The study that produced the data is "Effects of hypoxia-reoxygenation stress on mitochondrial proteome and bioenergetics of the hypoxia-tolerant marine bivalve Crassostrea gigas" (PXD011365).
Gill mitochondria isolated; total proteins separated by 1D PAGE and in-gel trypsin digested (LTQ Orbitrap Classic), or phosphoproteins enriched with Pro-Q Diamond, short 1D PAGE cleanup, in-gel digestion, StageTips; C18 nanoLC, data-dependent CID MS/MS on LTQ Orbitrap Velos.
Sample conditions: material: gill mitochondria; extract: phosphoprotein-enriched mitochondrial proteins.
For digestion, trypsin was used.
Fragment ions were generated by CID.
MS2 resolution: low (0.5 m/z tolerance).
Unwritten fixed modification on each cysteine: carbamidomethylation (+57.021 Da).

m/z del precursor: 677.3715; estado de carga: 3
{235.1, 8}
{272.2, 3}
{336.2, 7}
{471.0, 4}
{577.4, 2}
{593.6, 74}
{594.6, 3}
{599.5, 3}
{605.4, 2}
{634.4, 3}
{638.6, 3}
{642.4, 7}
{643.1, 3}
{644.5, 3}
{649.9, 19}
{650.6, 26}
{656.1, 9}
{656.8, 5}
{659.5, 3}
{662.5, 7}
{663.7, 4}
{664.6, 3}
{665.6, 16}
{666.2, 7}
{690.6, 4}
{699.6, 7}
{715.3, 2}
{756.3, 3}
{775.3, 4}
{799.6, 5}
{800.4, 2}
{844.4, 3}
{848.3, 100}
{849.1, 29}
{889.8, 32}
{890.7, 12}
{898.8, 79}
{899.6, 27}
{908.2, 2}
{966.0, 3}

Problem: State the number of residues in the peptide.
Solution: Residue count: 19.

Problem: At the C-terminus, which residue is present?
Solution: Lysine, K.

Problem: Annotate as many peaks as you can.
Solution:
m/z 235.1: b2
m/z 336.2: b3
m/z 471.0: y8++
m/z 577.4: y5
m/z 593.6: y17-H2O+++
m/z 699.6: y13++
m/z 756.3: y14++
m/z 799.6: y15++
m/z 848.3: y16++
m/z 889.8: y17-H2O++
m/z 898.8: y17++

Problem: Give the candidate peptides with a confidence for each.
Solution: SM(ox)TPSLASAVEHLLLIFGK
Reliability: almost certain